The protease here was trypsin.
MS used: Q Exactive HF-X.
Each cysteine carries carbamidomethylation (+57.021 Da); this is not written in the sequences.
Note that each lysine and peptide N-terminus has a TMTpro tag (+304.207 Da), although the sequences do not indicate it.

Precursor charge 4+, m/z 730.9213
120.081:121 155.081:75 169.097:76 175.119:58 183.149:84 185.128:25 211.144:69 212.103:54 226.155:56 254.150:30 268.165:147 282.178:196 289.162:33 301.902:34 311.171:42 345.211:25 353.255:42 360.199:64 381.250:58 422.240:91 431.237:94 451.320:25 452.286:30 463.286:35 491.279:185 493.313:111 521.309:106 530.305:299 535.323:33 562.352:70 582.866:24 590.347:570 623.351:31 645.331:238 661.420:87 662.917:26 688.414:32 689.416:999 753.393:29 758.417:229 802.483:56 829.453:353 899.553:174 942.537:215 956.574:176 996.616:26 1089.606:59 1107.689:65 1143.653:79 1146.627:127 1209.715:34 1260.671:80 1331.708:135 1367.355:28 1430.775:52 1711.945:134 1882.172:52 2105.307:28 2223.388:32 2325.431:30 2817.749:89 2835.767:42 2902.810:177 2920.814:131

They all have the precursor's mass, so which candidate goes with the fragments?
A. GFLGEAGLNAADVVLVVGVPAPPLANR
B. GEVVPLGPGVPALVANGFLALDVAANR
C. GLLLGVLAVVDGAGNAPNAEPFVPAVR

(B)

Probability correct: 99%
Peaks accounted for:
mz,ion
120.081,Imm-F
155.081,int. GP
169.097,int. PA
175.119,y1
183.149,int. PL-CO
185.128,int. AL
211.144,int. PL
212.103,int. GPG
254.150,int. PGV
268.165,int. PLG
289.162,y2
311.171,int. GPGV
360.199,y3
381.250,int. VPAL
422.240,int. PLGPG
431.237,y4
452.286,int. PALVA
463.286,a2
491.279,b2
521.309,int. PLGPGV
530.305,y5
535.323,int. PGVPAL
562.352,a3
590.347,b3
645.331,y6
661.420,a4
689.416,b4
758.417,y7
829.453,y8
899.553,b6
942.537,y9
956.574,b7
1089.606,y10
1146.627,y11
1209.715,b10
1260.671,y12
1331.708,y13
1430.775,y14
1711.945,y17